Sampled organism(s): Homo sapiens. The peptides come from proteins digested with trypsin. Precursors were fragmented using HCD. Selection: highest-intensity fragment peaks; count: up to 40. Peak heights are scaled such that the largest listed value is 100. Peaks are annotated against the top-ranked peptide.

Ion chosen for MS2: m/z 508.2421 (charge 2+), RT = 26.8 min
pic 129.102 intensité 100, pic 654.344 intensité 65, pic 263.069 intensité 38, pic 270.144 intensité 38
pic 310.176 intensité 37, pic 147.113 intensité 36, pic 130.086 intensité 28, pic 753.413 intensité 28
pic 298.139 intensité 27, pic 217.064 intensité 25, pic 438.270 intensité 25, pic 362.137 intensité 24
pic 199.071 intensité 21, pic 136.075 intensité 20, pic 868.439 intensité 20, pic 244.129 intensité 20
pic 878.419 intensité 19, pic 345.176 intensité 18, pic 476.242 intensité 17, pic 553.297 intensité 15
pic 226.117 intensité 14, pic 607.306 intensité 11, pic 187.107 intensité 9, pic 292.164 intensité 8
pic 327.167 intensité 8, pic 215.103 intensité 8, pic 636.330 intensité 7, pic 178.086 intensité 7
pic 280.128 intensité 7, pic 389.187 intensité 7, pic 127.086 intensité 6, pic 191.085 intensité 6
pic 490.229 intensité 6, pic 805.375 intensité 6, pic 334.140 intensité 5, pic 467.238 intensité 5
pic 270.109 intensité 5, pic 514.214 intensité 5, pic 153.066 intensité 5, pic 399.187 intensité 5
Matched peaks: 129.102: y1-H2O, 130.086: y1-NH3, 136.075: Imm-Y, 147.113: y1, 187.107: DV-CO internal, 199.071: b2-CH4SO, 215.103: DV internal, 244.129: DK internal, 263.069: b2, 292.164: y2-H2O, 298.139: b3-CH4SO, 310.176: y2, 327.167: TDK-H2O internal, 334.140: a3, 345.176: TDK internal, 362.137: b3, 399.187: b4-CH4SO, 438.270: y3, 476.242: precursor-CH4SO++, 514.214: b5-CH4SO, 553.297: y4, 636.330: y5-H2O, 654.344: y5, 753.413: y6, 805.375: b7-CH4SO, 868.439: y7
Suggested sequence: M(ox)DVTDKYK - confident, 99%
Explained intensity: 79%
Backbone bonds with an ion: 7 of 7
Protein: Protein-glutamine gamma-glutamyltransferase E (TGM3, Q08188)
Residues: 434-441
Neutral mass: 1014.470 Da
Order not fixed by the main ion series: none